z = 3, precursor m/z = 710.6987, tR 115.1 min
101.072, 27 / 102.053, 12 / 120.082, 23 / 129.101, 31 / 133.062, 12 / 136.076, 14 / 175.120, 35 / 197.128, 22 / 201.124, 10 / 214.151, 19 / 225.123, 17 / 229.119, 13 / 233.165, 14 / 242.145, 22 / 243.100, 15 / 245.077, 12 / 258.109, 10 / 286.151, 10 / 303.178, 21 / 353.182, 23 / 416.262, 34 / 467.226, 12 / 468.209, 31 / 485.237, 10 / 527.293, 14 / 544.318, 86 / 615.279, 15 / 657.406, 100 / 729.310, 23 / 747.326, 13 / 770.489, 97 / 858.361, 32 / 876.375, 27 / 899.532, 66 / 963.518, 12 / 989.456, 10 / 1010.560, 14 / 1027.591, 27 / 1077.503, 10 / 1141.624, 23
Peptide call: QLQDFDELNQELIQLQR
Match probability: 99%
Runners-up: none found
Mods: none; Formula: C92H148N26O32; Theoretical neutral mass: 2129.0753 Da; Backbone bonds with an ion: 12 of 16; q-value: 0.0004; Protein match: Uncharacterized protein (GSPATT00010783001, A0CUZ8); Taxon: Paramecium tetraurelia; Measured neutral mass: 2129.074 Da
Peak assignments: [(101.072, "a1"), (120.082, "F immonium"), (175.120, "y1"), (225.123, "b2-NH3"), (245.077, "DE internal"), (258.109, "QE internal"), (286.151, "y2-NH3"), (303.178, "y2"), (353.182, "b3-NH3"), (416.262, "y3"), (467.226, "b4-H2O"), (468.209, "b4-NH3"), (485.237, "b4"), (527.293, "y4-NH3"), (544.318, "y4"), (615.279, "b5-NH3"), (657.406, "y5"), (747.326, "b6"), (770.489, "y6"), (858.361, "b7-H2O"), (876.375, "b7"), (899.532, "y7"), (989.456, "b8"), (1010.560, "y8-NH3"), (1027.591, "y8"), (1141.624, "y9")]

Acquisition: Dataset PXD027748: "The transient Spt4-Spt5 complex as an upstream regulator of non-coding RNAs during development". Source organism: Paramecium tetraurelia. The sample: material: whole-cell extract; time: beginning of sexual cycle (meiosis); medium: WGP medium, then starved; extract: anti-FLAG immunoprecipitate. Digestion was done with trypsin. Recorded on Q Exactive.